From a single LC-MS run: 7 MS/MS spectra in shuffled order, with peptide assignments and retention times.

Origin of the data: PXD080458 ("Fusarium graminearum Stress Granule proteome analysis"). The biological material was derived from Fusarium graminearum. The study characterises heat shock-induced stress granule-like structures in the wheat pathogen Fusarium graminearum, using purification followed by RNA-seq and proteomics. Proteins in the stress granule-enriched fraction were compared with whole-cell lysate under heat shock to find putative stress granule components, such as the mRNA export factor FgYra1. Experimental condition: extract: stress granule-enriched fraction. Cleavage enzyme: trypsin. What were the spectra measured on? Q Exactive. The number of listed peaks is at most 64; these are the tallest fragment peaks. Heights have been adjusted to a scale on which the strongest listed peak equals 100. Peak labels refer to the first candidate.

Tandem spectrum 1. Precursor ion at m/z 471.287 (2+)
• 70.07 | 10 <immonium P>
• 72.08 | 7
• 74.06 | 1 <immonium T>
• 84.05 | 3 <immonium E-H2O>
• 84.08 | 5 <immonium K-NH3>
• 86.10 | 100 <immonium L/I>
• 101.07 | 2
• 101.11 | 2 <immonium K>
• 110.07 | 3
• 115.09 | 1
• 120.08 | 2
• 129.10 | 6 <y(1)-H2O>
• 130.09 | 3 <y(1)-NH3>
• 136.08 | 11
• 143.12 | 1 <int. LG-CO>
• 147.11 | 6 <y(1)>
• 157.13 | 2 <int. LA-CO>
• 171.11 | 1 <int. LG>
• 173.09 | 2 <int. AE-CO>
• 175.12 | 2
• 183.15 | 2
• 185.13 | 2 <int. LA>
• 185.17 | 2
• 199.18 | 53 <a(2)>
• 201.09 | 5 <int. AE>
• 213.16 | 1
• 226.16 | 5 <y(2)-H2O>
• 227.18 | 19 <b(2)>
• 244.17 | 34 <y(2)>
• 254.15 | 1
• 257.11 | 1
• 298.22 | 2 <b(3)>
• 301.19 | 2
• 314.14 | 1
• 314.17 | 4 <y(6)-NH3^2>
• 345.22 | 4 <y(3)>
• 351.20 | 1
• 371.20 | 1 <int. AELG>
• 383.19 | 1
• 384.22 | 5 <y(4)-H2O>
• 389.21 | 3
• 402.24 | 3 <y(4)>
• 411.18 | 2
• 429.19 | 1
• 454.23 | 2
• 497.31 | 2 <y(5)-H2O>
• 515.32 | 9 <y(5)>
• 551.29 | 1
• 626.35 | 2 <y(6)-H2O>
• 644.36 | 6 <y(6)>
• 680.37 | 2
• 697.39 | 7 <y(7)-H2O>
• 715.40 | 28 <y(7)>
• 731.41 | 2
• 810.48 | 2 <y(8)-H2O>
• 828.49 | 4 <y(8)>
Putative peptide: ILAELGTPK
Estimated confidence: 99%
Also possible: n/a
Retention time: 35.3 min

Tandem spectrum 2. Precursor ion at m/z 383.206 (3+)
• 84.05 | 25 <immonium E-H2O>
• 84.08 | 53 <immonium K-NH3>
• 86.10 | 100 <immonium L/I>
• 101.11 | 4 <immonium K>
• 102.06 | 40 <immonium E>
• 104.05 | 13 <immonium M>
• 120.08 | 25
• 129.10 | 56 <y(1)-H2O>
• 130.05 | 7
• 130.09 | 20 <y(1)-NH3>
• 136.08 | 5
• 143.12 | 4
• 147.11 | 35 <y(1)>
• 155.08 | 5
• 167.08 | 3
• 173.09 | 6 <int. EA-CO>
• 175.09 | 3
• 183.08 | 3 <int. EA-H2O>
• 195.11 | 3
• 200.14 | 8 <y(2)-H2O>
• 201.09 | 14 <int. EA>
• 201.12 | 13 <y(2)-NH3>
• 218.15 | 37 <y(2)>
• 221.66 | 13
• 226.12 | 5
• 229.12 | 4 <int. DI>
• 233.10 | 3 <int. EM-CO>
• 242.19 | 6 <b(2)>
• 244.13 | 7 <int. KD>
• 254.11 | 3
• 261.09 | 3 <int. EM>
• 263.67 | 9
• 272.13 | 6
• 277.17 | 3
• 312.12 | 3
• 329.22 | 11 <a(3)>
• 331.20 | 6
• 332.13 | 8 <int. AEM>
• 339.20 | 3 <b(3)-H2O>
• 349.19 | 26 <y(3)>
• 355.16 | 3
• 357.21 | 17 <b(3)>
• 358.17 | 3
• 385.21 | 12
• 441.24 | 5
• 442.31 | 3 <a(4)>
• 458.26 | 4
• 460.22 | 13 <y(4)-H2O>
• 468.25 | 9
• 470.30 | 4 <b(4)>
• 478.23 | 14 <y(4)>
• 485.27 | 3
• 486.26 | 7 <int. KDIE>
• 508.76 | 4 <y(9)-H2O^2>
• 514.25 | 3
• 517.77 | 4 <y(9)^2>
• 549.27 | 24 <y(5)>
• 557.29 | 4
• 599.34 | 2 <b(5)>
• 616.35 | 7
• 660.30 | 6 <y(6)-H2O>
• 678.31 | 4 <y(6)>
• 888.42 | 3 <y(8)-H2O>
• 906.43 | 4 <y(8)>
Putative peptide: IKDIEAEMAK
Estimated confidence: 99%
Also possible: n/a
Retention time: 25.3 min

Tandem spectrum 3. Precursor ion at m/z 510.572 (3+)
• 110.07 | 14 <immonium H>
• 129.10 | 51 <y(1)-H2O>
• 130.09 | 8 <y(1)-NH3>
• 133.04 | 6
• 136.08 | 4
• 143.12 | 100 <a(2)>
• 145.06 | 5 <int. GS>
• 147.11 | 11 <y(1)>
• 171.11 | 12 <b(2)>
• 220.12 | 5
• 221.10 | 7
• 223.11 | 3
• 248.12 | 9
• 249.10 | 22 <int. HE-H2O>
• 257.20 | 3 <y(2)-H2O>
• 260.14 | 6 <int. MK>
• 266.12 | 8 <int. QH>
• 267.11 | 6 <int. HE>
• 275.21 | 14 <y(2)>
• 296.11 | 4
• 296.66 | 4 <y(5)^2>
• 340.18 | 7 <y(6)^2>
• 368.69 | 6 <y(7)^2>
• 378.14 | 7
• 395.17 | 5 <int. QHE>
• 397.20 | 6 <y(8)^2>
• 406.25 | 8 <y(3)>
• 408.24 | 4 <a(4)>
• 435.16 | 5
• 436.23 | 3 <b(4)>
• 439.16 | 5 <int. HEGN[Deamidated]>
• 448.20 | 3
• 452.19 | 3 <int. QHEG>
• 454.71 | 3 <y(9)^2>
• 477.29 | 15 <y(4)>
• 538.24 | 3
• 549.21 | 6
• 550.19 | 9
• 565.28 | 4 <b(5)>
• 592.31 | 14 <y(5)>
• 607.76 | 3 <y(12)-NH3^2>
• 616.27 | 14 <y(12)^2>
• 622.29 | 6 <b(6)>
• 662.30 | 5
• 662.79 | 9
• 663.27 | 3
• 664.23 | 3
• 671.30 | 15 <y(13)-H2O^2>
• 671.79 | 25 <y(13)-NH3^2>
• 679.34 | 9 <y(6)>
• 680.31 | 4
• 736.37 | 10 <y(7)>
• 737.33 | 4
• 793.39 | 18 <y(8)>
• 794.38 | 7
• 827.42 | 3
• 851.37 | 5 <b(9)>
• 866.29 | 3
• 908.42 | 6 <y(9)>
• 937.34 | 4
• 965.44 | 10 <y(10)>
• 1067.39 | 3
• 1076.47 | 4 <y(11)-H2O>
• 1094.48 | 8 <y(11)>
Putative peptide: GIQHEGN[Deamidated]GGSDAMKK
Estimated confidence: 99%
Also possible: n/a
Retention time: 11.0 min

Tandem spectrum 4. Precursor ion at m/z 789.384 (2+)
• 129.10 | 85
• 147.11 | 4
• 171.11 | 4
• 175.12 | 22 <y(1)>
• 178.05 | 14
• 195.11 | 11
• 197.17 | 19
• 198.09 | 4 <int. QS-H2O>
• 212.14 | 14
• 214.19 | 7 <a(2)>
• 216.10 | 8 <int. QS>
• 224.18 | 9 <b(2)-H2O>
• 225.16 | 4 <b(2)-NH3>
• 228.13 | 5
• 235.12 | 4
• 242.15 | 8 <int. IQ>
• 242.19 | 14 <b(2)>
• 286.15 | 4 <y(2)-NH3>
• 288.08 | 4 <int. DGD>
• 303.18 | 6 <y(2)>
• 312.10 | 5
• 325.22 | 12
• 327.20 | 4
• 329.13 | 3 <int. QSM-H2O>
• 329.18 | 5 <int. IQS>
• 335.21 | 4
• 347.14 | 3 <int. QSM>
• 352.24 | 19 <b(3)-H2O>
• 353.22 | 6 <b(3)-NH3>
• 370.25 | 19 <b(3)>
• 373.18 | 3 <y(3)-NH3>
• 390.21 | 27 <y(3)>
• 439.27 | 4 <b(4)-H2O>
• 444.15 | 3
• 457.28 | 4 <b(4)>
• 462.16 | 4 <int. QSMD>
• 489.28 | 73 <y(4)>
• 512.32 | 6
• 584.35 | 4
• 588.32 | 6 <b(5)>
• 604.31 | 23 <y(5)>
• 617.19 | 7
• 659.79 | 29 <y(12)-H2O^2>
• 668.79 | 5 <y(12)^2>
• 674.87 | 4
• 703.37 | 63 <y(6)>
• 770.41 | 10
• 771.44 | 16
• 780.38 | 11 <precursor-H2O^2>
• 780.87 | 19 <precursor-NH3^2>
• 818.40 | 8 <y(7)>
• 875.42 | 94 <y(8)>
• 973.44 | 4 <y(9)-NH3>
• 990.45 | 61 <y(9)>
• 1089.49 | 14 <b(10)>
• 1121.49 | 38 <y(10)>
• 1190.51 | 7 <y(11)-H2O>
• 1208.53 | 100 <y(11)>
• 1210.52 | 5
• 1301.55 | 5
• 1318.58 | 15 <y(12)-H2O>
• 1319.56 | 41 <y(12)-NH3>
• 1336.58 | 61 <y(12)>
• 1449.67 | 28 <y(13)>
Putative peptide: KIQSMDGDVDVSQR
Estimated confidence: 99%
Also possible: n/a
Retention time: 23.8 min

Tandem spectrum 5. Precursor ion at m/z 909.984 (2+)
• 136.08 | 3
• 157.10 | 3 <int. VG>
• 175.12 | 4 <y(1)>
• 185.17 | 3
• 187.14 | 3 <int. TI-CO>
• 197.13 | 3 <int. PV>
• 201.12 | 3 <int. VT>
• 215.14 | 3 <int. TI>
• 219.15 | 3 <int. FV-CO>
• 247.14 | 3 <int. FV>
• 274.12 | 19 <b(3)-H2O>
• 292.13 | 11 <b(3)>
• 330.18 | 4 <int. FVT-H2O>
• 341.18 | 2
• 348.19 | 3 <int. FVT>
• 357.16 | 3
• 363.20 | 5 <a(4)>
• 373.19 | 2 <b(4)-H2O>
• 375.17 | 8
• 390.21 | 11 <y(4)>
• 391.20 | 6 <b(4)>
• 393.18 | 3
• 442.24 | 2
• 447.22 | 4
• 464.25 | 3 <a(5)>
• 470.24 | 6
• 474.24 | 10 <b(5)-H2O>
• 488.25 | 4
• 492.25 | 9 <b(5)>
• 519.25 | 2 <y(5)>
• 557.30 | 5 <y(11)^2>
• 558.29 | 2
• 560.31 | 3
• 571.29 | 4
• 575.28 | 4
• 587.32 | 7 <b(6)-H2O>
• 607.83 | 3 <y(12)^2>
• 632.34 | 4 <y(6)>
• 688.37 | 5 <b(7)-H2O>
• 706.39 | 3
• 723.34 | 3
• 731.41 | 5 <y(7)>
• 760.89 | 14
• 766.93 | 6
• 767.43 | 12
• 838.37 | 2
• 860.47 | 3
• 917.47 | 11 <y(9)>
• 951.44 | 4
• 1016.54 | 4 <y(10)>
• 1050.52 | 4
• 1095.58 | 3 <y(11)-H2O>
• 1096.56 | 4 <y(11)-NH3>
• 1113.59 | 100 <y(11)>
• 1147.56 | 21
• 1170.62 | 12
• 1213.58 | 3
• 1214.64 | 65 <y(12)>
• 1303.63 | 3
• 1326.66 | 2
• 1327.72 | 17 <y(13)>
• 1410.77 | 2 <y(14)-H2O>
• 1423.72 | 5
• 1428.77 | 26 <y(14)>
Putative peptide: GSFVTITPVGEVLEGASR
Estimated confidence: 99%
Also possible: n/a
Retention time: 58.9 min

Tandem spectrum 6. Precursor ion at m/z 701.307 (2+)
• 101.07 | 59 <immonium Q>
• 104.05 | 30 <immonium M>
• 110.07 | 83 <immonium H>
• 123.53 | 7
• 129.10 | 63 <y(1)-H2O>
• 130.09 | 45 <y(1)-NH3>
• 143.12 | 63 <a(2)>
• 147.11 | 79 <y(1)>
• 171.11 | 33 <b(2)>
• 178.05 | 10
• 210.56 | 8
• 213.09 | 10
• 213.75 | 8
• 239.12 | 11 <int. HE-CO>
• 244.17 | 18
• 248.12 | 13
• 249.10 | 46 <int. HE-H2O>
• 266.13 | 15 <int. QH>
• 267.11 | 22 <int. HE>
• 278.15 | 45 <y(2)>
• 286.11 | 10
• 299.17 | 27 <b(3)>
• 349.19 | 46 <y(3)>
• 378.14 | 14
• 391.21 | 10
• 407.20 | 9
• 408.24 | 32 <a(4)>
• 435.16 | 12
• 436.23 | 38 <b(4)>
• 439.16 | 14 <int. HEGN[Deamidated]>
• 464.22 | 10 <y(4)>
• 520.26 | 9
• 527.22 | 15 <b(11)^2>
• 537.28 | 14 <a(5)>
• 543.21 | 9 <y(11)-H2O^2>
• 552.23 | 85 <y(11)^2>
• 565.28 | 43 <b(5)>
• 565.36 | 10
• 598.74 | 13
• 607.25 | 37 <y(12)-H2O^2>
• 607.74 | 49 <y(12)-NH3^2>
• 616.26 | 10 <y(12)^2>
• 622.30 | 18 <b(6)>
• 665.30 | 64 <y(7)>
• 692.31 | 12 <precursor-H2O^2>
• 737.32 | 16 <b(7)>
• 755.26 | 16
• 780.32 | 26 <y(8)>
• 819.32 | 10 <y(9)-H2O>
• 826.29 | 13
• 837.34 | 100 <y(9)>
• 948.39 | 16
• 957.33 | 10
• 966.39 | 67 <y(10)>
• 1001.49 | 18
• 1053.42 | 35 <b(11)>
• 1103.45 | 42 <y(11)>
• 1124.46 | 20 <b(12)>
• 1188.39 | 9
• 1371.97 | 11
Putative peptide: GIQHEGN[Deamidated]GGSDAMK
Estimated confidence: 99%
Also possible: n/a
Retention time: 13.2 min

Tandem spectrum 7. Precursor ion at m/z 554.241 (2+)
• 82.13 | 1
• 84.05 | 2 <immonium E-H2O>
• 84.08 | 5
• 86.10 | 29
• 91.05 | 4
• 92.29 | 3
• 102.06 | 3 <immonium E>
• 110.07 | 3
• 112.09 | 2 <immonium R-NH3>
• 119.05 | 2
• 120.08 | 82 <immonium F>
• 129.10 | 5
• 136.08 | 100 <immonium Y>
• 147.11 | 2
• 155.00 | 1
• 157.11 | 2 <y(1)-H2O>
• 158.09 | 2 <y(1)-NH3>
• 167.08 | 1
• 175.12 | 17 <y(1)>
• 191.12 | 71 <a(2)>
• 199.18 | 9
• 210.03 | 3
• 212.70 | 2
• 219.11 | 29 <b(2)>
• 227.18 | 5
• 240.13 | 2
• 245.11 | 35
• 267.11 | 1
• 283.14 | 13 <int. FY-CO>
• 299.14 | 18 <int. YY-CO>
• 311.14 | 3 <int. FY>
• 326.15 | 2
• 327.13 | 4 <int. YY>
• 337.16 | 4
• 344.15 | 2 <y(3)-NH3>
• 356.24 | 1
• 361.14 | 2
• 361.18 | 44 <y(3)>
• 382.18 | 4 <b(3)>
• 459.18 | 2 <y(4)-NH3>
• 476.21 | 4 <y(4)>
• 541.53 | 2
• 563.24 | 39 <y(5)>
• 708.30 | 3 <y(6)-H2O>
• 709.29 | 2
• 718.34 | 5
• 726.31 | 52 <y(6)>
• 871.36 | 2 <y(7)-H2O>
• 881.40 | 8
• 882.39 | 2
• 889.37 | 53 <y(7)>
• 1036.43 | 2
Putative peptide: AFYYSN[Deamidated]GER
Estimated confidence: 99%
Also possible: n/a
Retention time: 27.0 min